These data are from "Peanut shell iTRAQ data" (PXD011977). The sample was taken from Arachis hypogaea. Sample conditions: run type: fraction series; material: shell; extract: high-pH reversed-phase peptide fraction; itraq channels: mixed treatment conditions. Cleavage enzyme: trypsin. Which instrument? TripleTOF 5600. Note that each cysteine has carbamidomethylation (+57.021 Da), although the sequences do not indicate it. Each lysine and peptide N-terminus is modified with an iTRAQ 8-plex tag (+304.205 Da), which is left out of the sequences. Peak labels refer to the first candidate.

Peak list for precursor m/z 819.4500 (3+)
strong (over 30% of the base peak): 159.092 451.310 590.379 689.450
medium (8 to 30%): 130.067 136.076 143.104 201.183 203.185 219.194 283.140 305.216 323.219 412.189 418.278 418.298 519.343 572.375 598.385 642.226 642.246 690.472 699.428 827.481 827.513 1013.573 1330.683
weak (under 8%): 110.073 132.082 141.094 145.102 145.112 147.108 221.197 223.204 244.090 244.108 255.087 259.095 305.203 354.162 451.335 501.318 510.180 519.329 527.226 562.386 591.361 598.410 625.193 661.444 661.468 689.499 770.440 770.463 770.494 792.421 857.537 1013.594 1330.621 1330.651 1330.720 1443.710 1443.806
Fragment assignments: 451.310 is y1 | 598.385 is y2 | 699.428 is y3 | 770.463 is y4 | 827.481 is y5 | 1013.573 is y6 | 418.298 is b1 | 519.343 is b2 | 590.379 is b3 | 689.450 is b4 | 857.537 is b6 | 1330.683 is b10 | 572.375 is b3-H2O | 562.386 is a3 | 244.090 is int NE | 244.108 is int WG | 283.140 is int PAN | 159.092 is imm(W)
Interpretation: ITAVPANEDDIWGATFK (confident)
Intensity explained: 52%
Bonds covered: 12 of 16
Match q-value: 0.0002
From protein: DUF3700 domain-containing protein (Ahy_B01g055867, A0A445AXB7)
Position in protein: 209-225
Protein's organism: Arachis hypogaea
Neutral mass: 2455.328 Da
Order not shown by the fragments: P5-A6, N7-D10